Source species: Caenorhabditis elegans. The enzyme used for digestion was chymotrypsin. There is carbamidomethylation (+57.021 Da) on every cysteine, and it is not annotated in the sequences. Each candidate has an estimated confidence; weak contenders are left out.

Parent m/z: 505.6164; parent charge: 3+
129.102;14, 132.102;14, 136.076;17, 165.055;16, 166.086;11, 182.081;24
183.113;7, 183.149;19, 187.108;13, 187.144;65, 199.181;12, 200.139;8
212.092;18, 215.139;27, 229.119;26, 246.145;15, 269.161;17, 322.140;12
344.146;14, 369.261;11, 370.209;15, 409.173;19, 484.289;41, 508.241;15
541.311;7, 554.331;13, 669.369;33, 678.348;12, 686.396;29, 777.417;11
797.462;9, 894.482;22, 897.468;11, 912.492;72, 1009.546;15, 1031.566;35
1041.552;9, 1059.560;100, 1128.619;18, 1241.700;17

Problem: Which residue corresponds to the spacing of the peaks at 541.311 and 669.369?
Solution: They sit 128.058 apart, and that matches glutamine (Q) (residue mass 128.059).

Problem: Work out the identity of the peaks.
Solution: 132.102 -> y1 +L, 246.145 -> y2 +N, 369.261 -> b3 +RIV, 484.289 -> b4 +D, 541.311 -> b5 +G, 669.369 -> b6 +Q, 797.462 -> b7 +K, 912.492 -> b8 +D, 1059.560 -> b9 +F, 229.119 -> y2-NH3, 894.482 -> b8-H2O, 1041.552 -> b9-H2O, 1031.566 -> a9

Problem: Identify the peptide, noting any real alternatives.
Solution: RIVDGQKDFPINL, 99%

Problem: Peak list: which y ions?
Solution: y1 and y2.

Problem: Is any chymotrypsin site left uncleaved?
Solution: Zero.

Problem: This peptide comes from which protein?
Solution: Serine carboxypeptidase ctsa-1.1 (ctsa-1.1, P52717), residues 174 to 186.